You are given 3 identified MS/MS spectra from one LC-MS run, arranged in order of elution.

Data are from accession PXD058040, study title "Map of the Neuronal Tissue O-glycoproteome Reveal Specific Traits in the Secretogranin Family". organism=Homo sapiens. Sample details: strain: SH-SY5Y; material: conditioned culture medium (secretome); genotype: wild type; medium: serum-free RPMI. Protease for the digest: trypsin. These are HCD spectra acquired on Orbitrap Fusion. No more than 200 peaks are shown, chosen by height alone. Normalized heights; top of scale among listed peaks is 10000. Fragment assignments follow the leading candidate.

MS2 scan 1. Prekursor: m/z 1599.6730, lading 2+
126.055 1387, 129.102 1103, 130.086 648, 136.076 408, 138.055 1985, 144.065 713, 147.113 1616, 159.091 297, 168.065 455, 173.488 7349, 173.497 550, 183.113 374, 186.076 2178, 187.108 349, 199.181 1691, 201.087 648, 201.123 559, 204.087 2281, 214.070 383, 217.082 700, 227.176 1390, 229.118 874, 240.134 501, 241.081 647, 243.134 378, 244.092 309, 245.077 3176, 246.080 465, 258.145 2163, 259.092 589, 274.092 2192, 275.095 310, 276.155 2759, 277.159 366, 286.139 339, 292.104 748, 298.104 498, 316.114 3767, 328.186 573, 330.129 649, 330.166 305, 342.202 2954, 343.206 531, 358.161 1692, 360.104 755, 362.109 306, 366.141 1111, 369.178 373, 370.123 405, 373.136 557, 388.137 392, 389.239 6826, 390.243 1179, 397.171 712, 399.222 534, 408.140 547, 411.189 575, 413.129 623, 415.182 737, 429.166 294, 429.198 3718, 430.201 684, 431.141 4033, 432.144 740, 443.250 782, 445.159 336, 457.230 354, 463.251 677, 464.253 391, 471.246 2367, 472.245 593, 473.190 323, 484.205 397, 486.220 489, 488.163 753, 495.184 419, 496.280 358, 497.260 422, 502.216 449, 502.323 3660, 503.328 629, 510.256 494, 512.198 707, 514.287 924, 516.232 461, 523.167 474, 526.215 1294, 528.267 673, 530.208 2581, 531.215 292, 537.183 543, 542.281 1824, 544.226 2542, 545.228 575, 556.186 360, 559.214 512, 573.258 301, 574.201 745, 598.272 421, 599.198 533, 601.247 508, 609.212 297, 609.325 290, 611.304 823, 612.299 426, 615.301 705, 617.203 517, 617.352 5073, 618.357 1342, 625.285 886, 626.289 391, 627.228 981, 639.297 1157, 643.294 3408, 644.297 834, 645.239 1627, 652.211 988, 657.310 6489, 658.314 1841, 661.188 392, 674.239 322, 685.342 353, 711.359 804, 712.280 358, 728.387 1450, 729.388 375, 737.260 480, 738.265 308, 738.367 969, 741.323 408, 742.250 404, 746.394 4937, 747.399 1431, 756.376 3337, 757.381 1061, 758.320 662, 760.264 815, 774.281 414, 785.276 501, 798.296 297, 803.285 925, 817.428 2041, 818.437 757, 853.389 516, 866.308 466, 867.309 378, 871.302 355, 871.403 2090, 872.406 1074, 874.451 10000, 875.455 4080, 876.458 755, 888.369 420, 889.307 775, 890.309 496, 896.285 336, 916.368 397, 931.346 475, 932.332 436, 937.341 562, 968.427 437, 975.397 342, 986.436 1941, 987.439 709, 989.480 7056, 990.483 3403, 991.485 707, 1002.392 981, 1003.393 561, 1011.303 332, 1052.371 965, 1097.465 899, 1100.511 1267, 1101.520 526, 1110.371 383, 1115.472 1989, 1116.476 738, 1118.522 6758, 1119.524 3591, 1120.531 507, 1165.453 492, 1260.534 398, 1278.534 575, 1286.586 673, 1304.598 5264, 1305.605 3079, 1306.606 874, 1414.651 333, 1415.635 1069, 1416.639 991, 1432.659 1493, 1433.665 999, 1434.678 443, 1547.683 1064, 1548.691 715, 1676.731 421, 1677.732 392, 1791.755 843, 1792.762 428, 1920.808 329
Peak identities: y1-H2O at 129.10, y1-NH3 at 130.09, imm. Y at 136.08, y1 at 147.11, imm. W at 159.09, a2 at 199.18, int EA at 201.09, int LD-CO at 201.12, int DE-CO at 217.08, b2 at 227.18, int LD at 229.12, int LE at 243.13, int DQ at 244.09, int DE at 245.08, int DE isotope at 246.08, y2-H2O at 258.15, y2 at 276.16, y2 isotope at 277.16, int ADV at 286.14, int DEA-H2O at 298.10, int DEA at 316.11, int DVD at 330.13, b3 at 342.20, b3 isotope at 343.21, int LDE at 358.16, int DDE at 360.10, int EDQ at 373.14, y3 at 389.24, y3 isotope at 390.24, int DEY at 408.14, int EADV at 415.18, int LDEA at 429.20, int LDEA isotope at 430.20, int DEAD at 431.14, int DEAD isotope at 432.14, a4 at 443.25, int DVDD at 445.16, b4 at 471.25, b4 isotope at 472.25, int DEDQ at 488.16, y4 at 502.32, y4 isotope at 503.33, a5 at 514.29, int DDEY at 523.17, int DEYE at 537.18, b5 at 542.28, int EDQW at 559.21, y5 at 617.35, y5 isotope at 618.36, b6-H2O at 639.30, b6 at 657.31, b6 isotope at 658.31, y6-H2O at 728.39, y6-H2O isotope at 729.39, b7-H2O at 738.37, y6 at 746.39, y6 isotope at 747.40, b7 at 756.38, b7 isotope at 757.38, y7 at 817.43, y7 isotope at 818.44, b8-H2O at 853.39, b8 at 871.40, b8 isotope at 872.41, y8 at 874.45, y8 isotope at 875.46, y8 2nd isotope at 876.46, b9-H2O at 968.43, b9 at 986.44, b9 isotope at 987.44, y9 at 989.48, y9 isotope at 990.48, y9 2nd isotope at 991.49, b10-H2O at 1097.47, y10-H2O at 1100.51, y10-H2O isotope at 1101.52, b10 at 1115.47, b10 isotope at 1116.48, y10 at 1118.52, y10 isotope at 1119.52, y10 2nd isotope at 1120.53, b11-H2O at 1260.53, b11 at 1278.53, y11-H2O at 1286.59, y11 at 1304.60, y11 isotope at 1305.61, y11 2nd isotope at 1306.61, y12-H2O at 1414.65, y12-NH3 at 1415.64, y12-NH3 isotope at 1416.64, y12 at 1432.66, y12 isotope at 1433.67, y12 2nd isotope at 1434.68, y13 at 1547.68, y13 isotope at 1548.69, y14 at 1676.73, y14 isotope at 1677.73, y15 at 1791.76, y15 isotope at 1792.76, y16 at 1920.81
Best candidate: ILDEADVDDEYEDEDQWEDGAEDILEK
Confidence in the match: 0.99
Mass error: +3.3 ppm; Explained intensity: 69%; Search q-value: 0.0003; Taxon: Homo sapiens

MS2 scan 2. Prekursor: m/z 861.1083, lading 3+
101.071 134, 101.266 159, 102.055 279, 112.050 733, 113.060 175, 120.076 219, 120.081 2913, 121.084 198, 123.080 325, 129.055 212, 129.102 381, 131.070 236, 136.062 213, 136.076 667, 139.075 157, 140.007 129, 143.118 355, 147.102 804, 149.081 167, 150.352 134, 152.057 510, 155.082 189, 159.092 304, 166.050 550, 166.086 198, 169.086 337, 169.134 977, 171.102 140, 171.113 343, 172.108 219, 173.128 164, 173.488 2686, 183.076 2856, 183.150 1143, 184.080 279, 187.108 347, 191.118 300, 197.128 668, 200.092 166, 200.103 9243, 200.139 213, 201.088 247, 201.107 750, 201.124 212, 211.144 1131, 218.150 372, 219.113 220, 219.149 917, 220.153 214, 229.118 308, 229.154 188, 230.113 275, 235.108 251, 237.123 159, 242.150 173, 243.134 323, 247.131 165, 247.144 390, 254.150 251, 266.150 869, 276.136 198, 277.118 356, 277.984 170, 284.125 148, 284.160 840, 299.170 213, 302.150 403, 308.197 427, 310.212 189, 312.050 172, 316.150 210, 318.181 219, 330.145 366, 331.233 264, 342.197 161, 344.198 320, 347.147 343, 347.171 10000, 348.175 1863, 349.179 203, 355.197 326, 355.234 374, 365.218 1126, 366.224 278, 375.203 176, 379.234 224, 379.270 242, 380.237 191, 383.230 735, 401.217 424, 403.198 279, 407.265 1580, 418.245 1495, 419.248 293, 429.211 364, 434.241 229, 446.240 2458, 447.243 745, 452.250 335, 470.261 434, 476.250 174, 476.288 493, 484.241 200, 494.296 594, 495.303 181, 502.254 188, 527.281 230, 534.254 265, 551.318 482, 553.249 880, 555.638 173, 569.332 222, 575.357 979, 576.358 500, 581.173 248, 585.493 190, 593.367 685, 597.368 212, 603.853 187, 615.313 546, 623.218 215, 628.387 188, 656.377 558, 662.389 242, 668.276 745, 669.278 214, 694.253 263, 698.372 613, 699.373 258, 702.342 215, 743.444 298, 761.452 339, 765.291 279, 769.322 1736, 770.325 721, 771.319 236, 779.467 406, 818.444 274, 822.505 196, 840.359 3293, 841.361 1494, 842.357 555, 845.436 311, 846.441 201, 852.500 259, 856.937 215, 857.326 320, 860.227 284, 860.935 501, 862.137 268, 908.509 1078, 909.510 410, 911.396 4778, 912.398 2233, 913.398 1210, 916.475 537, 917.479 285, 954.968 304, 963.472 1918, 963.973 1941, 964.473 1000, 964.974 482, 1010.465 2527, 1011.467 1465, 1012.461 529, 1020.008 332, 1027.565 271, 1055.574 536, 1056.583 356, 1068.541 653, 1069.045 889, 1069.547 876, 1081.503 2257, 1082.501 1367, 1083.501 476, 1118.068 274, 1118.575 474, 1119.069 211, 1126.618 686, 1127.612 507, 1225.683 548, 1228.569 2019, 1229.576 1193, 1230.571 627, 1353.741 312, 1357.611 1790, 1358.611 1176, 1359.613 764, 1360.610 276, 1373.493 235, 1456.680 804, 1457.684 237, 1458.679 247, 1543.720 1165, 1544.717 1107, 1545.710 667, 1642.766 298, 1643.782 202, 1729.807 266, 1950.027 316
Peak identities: imm. Q at 101.07, imm. E at 102.06, imm. F at 120.08, imm. F isotope at 121.08, y1-H2O at 129.10, int AV-CO at 143.12, int VP-CO at 169.13, int AV at 171.11, a2 at 172.11, b2-NH3 at 183.08, int PL-CO at 183.15, b2-NH3 isotope at 184.08, int VS at 187.11, int FA-CO at 191.12, int VP at 197.13, b2 at 200.10, y2-H2O at 200.14, b2 isotope at 201.11, y2-NH3 at 201.12, int PL at 211.14, y2 at 218.15, int FA at 219.11, int FV-CO at 219.15, int FV-CO isotope at 220.15, int VE at 229.12, int AVA at 242.15, int FV at 247.14, int PVS-H2O at 266.15, int QF at 276.14, int EF at 277.12, int PVS at 284.16, int PLP at 308.20, int VPL at 310.21, int SVE at 316.15, int FAV at 318.18, b3-NH3 at 330.15, y3 at 331.23, int FVP at 344.20, b3 at 347.17, b3 isotope at 348.18, b3 2nd isotope at 349.18, int QFV at 375.20, int PVSV at 383.23, int VPLP at 407.27, a4 at 418.25, a4 isotope at 419.25, b4-NH3 at 429.21, b4 at 446.24, b4 isotope at 447.24, int PVSVS at 470.26, int PLPVS at 494.30, int PLPVS isotope at 495.30, y4 at 553.25, int PVSVSV at 569.33, int PLPVSV at 593.37, b6 at 656.38, y5 at 668.28, y5 isotope at 669.28, y6 at 769.32, y6 isotope at 770.33, y7 at 840.36, y7 isotope at 841.36, b8 at 852.50, y8 at 911.40, y8 isotope at 912.40, y8 2nd isotope at 913.40, y18²⁺ at 963.47, y18²⁺ isotope at 963.97, y18²⁺ 2nd isotope at 964.47, y18²⁺ 3rd isotope at 964.97, y9 at 1010.47, y9 isotope at 1011.47, y19²⁺ at 1020.01, y20²⁺ at 1068.54, y20²⁺ isotope at 1069.05, y20²⁺ 2nd isotope at 1069.55, y10 at 1081.50, y10 isotope at 1082.50, y10 2nd isotope at 1083.50, y21²⁺ at 1118.07, y21²⁺ isotope at 1118.58, y21²⁺ 2nd isotope at 1119.07, y11 at 1228.57, y11 isotope at 1229.58, y11 2nd isotope at 1230.57, b13 at 1353.74, y12 at 1357.61, y12 isotope at 1358.61, y12 2nd isotope at 1359.61, y12 3rd isotope at 1360.61, y13 at 1456.68, y13 isotope at 1457.68, y13 2nd isotope at 1458.68, y14 at 1543.72, y14 isotope at 1544.72, y14 2nd isotope at 1545.71, y16 at 1729.81
Best candidate: AQFVPLPVSVSVEFAVAATDC(cys)IAK
Confidence in the match: 0.90
Mass error: +2.4 ppm; Explained intensity: 74%; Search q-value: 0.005; Taxon: Bos taurus

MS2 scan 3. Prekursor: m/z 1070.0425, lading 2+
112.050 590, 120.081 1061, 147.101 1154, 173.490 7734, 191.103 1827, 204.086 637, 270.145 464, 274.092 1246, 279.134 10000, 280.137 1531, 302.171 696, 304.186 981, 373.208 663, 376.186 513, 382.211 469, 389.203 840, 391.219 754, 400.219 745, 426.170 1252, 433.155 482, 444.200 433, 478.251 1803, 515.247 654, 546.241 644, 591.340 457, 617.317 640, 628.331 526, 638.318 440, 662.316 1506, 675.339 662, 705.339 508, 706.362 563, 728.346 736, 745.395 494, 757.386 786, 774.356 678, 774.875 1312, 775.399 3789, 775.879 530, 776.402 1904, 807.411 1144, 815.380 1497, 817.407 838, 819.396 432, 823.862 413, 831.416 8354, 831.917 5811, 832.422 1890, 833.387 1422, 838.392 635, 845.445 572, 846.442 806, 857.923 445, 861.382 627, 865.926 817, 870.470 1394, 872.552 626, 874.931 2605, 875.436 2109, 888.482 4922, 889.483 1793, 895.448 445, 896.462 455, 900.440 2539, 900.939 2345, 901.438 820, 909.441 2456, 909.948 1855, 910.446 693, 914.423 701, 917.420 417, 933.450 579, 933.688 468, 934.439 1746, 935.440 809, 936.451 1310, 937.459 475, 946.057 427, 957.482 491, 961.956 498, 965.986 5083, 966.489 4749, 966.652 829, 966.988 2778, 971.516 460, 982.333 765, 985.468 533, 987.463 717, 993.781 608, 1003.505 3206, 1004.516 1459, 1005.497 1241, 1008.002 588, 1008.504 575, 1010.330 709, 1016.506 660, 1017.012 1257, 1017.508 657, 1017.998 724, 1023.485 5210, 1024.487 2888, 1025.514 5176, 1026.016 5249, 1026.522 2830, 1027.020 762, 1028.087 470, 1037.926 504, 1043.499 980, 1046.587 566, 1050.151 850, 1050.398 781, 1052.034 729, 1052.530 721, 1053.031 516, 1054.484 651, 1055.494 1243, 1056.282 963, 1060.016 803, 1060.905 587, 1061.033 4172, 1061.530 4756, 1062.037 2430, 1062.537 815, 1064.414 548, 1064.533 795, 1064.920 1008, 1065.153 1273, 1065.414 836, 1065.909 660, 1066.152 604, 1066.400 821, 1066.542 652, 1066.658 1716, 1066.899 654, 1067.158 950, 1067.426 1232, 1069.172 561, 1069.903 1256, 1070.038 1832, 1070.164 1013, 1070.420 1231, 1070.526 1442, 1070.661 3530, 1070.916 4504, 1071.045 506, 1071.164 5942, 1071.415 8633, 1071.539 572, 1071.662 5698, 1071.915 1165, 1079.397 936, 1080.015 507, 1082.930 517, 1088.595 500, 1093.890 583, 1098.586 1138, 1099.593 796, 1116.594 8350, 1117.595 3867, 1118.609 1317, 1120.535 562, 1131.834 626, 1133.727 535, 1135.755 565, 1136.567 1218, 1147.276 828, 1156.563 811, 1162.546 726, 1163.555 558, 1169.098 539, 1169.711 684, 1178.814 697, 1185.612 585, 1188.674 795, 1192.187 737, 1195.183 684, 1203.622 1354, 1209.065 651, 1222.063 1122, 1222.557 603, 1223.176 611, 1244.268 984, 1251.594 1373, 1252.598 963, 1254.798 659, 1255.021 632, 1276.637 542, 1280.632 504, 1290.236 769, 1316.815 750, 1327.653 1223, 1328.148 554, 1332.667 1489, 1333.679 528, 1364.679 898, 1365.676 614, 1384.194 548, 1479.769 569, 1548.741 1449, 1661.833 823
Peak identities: imm. F at 120.08, y2 at 191.10, int SLT at 302.17, y3 at 304.19, y4-H2O at 373.21, int DFL at 376.19, b5-H2O at 382.21, int SSLT at 389.20, y4 at 391.22, b5 at 400.22, int SETD at 433.16, y5 at 478.25, b6 at 515.25, y6 at 591.34, b7 at 662.32, y7 at 706.36, b8-H2O at 757.39, b8 at 775.40, b8 isotope at 776.40, y8 at 807.41, b9-H2O at 870.47, b9 at 888.48, b9 isotope at 889.48, y9 at 936.45, y9 isotope at 937.46, b10 at 1003.51, b10 isotope at 1004.52, y10 at 1023.49, y10 isotope at 1024.49, precursor-H2O²⁺ at 1061.03, precursor-H2O²⁺ isotope at 1061.53, precursor-H2O²⁺ 2nd isotope at 1062.04, precursor-H2O²⁺ 3rd isotope at 1062.54, precursor²⁺ at 1070.04, a11 at 1088.60, b11-H2O at 1098.59, b11-H2O isotope at 1099.59, b11 at 1116.59, b11 isotope at 1117.60, y11 at 1136.57, b12-H2O at 1185.61, b12 at 1203.62, y12 at 1251.59, y12 isotope at 1252.60, b13 at 1332.67, b13 isotope at 1333.68, y13 at 1364.68, y13 isotope at 1365.68, b15 at 1548.74, b16 at 1661.83
Best candidate: LGSAADFLLDISETDLSSLTA
Confidence in the match: 0.99
Mass error: +3.5 ppm; Explained intensity: 30%; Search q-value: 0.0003; Taxon: Homo sapiens